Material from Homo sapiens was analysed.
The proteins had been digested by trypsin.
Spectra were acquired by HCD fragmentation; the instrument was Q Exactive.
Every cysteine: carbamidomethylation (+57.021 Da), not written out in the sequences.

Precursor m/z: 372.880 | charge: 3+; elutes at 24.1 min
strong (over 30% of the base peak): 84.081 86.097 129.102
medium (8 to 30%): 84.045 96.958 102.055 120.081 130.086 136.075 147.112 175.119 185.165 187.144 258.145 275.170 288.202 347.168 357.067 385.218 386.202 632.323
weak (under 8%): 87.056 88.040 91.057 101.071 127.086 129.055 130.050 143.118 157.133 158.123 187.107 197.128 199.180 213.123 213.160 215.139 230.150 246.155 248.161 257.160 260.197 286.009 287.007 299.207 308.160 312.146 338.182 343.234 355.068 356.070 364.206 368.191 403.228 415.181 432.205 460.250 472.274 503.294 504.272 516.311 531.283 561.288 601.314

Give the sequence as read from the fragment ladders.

Precursor: m/z 372.880; charge: 3+; neutral mass: 1115.618 Da.

We read the y series from the C-terminus, starting from water plus a proton (19.018):
y1 147.112: +128.094 = K
y2 275.170: +128.058 = Q
y3 403.228: +128.058 = Q
y4 516.311: +113.083 = L/I
The whole peptide (MH+) lies 600.31 above the last y ion, matching residues left unassigned

b series | from N-terminus | start H+ (1.007):
b2 230.150: +229.143 = a gap (could be K + T, in either order)
b3 343.234: +113.084 = L/I
b4 472.274: +129.040 = E
b5 601.314: +129.040 = E

Putting the steps together: (229.143 Da)LEELQQK. This is not a full sequence. Mass does not tell L from I, so L stands for either.

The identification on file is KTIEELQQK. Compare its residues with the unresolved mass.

The gap of 229.143 is KT, calculated 229.143.
Whole peptide: calculated 1115.619 Da, measured 1115.618.

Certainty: 0.99
Fragment ions: y1 = 147.11, y2 = 275.17, y3 = 403.23, y4 = 516.31, b2 = 230.15, b3 = 343.23, b4 = 472.27, b5 = 601.31, y1-H2O = 129.10, y1-NH3 = 130.09, y2-H2O = 257.16, y2-NH3 = 258.15, y3-H2O = 385.22, y3-NH3 = 386.20, b2-NH3 = 213.12, Imm-E-H2O = 84.05, Imm-K-NH3 = 84.08, Imm-L/I = 86.10, Imm-Q = 101.07, Imm-E = 102.06